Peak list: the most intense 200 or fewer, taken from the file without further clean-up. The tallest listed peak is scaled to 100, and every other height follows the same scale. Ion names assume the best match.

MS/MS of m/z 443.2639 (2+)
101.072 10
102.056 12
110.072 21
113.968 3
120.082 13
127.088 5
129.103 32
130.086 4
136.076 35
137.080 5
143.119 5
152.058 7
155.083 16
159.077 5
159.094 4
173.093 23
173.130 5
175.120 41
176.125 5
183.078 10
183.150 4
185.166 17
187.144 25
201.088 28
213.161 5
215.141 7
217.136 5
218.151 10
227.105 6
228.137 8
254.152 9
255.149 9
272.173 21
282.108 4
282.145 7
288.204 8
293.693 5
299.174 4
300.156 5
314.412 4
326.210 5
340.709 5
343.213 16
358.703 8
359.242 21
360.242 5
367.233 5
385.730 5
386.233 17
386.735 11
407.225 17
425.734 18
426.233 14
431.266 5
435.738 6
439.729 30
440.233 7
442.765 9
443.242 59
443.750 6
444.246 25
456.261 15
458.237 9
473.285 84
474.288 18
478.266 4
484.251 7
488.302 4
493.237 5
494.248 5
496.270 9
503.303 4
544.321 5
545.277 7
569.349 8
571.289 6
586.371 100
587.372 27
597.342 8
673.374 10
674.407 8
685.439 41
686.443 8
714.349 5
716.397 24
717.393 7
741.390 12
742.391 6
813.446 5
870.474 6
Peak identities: 175.120 y1 +R, 288.204 y2 +I, 359.242 y3 +A, 473.285 y4 +N, 586.371 y5 +L, 685.439 y6 +V, 201.088 b2 +EA, 300.156 b3 +V, 456.261 y4-NH3, 569.349 y5-NH3, 183.078 b2-H2O, 282.145 b3-H2O, 102.056 a1, 173.093 a2, 185.166 internal-VL-CO, 213.161 internal-VL, 228.137 internal-LN, 299.174 internal-LNA, 176.125 y1 isotope, 360.242 y3 isotope, 474.288 y4 isotope, 587.372 y5 isotope, 686.443 y6 isotope
Call: EAVLNAIR
Estimated confidence: 99%
Mods: none
Precursor mass error: +6.0 ppm
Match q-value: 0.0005
Source protein: FAD dependent oxidoreductase (DEACI_1284, A0A8S0WX01)
Position in protein: 294-301
Organism: Acididesulfobacillus acetoxydans
Residues the ladder does not order: E1-A2
Another precursor seems to contribute: LRDEGIGHLYASDAPR (4+), giving 272.173 y2, 343.213 y3, 458.237 y4, 571.289 b5, 741.390 b7

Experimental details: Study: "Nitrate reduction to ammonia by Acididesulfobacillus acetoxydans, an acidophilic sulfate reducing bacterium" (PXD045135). Sampled organism(s): Acididesulfobacillus acetoxydans. The sample: strain: DSM 29876; material: cells; medium: anoxic basal medium with glycerol and yeast extract; time: mid-exponential phase; treatment: sulfate as electron acceptor (20 mM sulfate). The protein sample was treated with trypsin for digestion. Precursors were fragmented using HCD; instrument: Orbitrap Exploris 480.